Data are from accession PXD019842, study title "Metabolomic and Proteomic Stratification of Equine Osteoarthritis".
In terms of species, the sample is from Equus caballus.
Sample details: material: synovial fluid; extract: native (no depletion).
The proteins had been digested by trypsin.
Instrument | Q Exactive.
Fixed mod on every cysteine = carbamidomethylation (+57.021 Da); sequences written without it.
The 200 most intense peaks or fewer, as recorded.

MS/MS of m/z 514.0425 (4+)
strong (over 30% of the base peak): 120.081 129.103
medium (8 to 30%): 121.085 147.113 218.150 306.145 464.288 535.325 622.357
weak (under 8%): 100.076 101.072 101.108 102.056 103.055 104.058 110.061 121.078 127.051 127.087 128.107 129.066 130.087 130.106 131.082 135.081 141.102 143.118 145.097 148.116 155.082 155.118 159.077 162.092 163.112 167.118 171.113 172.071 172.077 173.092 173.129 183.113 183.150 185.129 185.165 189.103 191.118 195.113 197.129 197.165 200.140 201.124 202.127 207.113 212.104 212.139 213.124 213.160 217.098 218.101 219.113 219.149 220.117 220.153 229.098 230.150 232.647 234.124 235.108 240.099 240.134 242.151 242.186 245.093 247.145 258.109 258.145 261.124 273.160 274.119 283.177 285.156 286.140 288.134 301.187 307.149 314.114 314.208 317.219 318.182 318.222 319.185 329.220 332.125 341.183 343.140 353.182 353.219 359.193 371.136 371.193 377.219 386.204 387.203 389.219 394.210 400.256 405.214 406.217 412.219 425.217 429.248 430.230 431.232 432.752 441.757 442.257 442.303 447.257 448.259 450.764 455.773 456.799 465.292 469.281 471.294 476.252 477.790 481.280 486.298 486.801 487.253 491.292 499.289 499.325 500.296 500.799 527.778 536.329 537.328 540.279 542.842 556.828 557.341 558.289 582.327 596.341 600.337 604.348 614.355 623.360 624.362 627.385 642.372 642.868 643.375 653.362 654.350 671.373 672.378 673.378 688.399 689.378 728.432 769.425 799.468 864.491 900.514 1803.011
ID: ATKEQLKTVLGN[Deamidated]FSAFVAK (prob. 0.55); ATKEQLKTVLGNFSAFVAK via the M+1 peak (prob. 0.40)
A deamidated peptide is hard to tell from a heavier isotope of the unmodified one.
Protein: Albumin (ALB, P35747)
Residues: 562-580
Species: Equus caballus
Fragment ions (first sequence): 101.07 = imm Q | 101.11 = imm K | 102.06 = imm E | 120.08 = imm F | 121.09 = imm F iso1 | 129.10 = y1-H2O | 130.09 = y1-NH3 | 130.11 = y1-H2O iso1 | 131.08 = internal SA-CO | 143.12 = internal LG-CO | 145.10 = a2 | 147.11 = y1 | 148.12 = y1 iso1 | 155.08 = b2-H2O | 159.08 = internal SA | 171.11 = internal LG | 173.09 = b2 | 185.17 = internal VL-CO | 191.12 = internal AF-CO | 200.14 = y2-H2O | 201.12 = y2-NH3 | 202.13 = y2-NH3 iso1 | 207.11 = internal FS-CO | 212.14 = internal TK-H2O | 213.16 = internal VL | 217.10 = internal FS-H2O | 218.10 = internal FS-H2O iso1 | 218.15 = y2 | 219.11 = internal AF | 219.15 = internal FV-CO | 220.12 = internal AF iso1 | 220.15 = internal FV-CO iso1 | 230.15 = internal TK | 232.65 = y4++ | 235.11 = internal FS | 240.10 = internal EQ-H2O | 240.13 = internal KE-H2O | 242.15 = internal QL | 242.19 = internal LK | 247.15 = internal FV | 258.11 = internal EQ | 258.15 = internal KE | 283.18 = b3-H2O | 286.14 = internal LGN[Deamidated] | 288.13 = internal FSA-H2O | 301.19 = b3 | 306.15 = internal FSA | 307.15 = internal FSA iso1 | 314.21 = internal TVL | 317.22 = y3 | 318.18 = internal AFV | 318.22 = y3 iso1 | 319.19 = internal AFV iso1 | 329.22 = internal KTV | 341.18 = internal TKE-H2O | 353.18 = internal EQL-H2O | 359.19 = internal TKE | 371.19 = internal EQL | 386.20 = internal KEQ | 389.22 = internal AFVA | 405.21 = internal SAFV | 406.22 = internal SAFV iso1 | 412.22 = b4-H2O | 430.23 = b4 | 431.23 = b4 iso1 | 441.76 = b8-H2O++ | 442.26 = b8-H2O++ iso1 | 442.30 = internal LKTV | 447.26 = y4-NH3 | 450.76 = b8++ | 464.29 = y4 | 465.29 = y4 iso1 | 471.29 = internal QLKT | 487.25 = internal TKEQ | 491.29 = b9-H2O++ | 499.29 = y14+++ | 500.30 = b9++ | 500.80 = b9++ iso1 | 527.78 = y10++ | 535.33 = y5 | 536.33 = y5 iso1 | 537.33 = y5 iso2 | 540.28 = b5-H2O | 558.29 = b5 | 604.35 = y6-H2O | 622.36 = y6 | 623.36 = y6 iso1 | 624.36 = y6 iso2 | 642.87 = b12++ | 643.38 = a6 | 653.36 = b6-H2O | 654.35 = b6-NH3 | 671.37 = b6 | 672.38 = b6 iso1 | 673.38 = b6 iso2 | 769.43 = y7 | 799.47 = b7 | 900.51 = b8